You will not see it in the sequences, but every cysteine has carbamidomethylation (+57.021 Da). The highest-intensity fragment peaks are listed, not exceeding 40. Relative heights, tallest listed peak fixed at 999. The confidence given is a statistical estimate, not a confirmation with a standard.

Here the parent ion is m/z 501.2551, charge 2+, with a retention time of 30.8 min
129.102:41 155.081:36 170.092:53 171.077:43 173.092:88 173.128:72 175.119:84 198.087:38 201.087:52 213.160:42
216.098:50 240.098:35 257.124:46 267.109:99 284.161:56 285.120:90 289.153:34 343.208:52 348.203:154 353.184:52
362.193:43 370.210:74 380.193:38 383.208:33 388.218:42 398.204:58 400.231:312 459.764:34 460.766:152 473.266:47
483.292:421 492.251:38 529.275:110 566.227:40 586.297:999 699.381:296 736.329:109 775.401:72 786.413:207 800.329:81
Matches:
  GGTSLGEGPAR [0.99]
Theoretical neutral mass: 1000.4938 Da; Precursor mass error: +1.9 ppm; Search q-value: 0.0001; Source protein: Possible flavoprotein (Rv2251, L0TBR2); Protein's organism: Mycobacterium tuberculosis; Measured neutral mass: 1000.496 Da; Residues the ladder does not order: G1-T3, P9-A10
Fragment assignments:
ion	m/z
internal GP	155.08
y(1)	175.12
b(3)-18	198.09
b(3)	216.10
b(4)-18	285.12
y(3)	343.21
y(4)-17	383.21
b(5)-18	398.20
y(4)	400.23
prec-18(2+)	492.25
y(5)	529.28
y(6)	586.30
y(7)	699.38
y(8)	786.41

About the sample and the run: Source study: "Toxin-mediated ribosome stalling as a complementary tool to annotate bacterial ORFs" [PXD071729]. This sample is of Mycobacterium tuberculosis H37Rv origin. The digesting enzyme was trypsin. Source instrument: Orbitrap Eclipse.